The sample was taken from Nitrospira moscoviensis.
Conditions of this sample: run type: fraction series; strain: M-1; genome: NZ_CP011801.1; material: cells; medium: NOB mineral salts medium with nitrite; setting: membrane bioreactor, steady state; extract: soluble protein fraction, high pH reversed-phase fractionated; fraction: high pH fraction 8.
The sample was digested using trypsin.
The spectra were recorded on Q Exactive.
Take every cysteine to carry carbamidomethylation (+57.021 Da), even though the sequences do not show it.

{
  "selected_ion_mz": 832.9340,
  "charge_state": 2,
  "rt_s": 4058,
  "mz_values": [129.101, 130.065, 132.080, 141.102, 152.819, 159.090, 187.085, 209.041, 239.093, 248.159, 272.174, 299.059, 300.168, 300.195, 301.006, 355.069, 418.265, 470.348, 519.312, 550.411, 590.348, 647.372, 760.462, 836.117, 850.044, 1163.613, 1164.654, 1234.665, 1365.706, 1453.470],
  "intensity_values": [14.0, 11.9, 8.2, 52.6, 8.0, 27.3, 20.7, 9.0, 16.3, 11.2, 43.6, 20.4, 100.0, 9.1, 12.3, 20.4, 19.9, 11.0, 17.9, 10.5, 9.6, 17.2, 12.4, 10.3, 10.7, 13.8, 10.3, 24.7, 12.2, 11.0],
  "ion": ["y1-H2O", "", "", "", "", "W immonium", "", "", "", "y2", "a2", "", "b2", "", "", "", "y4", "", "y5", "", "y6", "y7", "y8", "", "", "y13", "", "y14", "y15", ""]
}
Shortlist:
* LWMASGTGTLGATGITK | 99%
Chemical formula: C73H121N19O23S | Calculated mass: 1663.8603 Da | Mass error: -4.1 ppm | Matched intensity: 56% | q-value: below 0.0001 | Taxon: Nitrospira moscoviensis | Order taken from the database: L1-W2, S5-T9, G14-I15, T16-K17